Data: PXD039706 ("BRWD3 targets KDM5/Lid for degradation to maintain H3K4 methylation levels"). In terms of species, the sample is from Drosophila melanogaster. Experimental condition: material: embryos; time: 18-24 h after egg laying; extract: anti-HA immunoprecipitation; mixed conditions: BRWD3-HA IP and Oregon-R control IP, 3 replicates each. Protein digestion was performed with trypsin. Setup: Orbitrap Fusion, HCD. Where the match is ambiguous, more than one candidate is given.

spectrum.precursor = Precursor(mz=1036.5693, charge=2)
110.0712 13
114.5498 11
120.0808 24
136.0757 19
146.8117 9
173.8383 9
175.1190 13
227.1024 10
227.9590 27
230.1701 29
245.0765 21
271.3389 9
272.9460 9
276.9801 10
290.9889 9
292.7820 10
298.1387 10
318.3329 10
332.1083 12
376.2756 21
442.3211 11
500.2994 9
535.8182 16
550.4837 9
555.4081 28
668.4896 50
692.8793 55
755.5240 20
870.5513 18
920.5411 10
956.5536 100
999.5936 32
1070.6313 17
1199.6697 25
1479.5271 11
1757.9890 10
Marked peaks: 230.1701 = cleaved tag, 332.1083 = internal SDE, 442.3211 = b2+, 555.4081 = b3+, 668.4896 = b4+, 755.5240 = b5+, 870.5513 = b6+, 999.5936 = b7+, 1070.6313 = b8+, 1199.6697 = b9+
Possible peptides:
#1 (tmt)-LVLISDEAENALDSVAIA - 90%
Modifications: a TMT 6/10/11-plex tag on the N-terminus
Error: -0.5 ppm
Bond coverage: 8 of 17
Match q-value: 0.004
Source protein: non-specific serine/threonine protein kinase (sti, M9PI41)
Location: 1604-1621
Organism: Drosophila melanogaster
Observed mass: 2071.124 Da
Peptide ends: one end was not made by the enzyme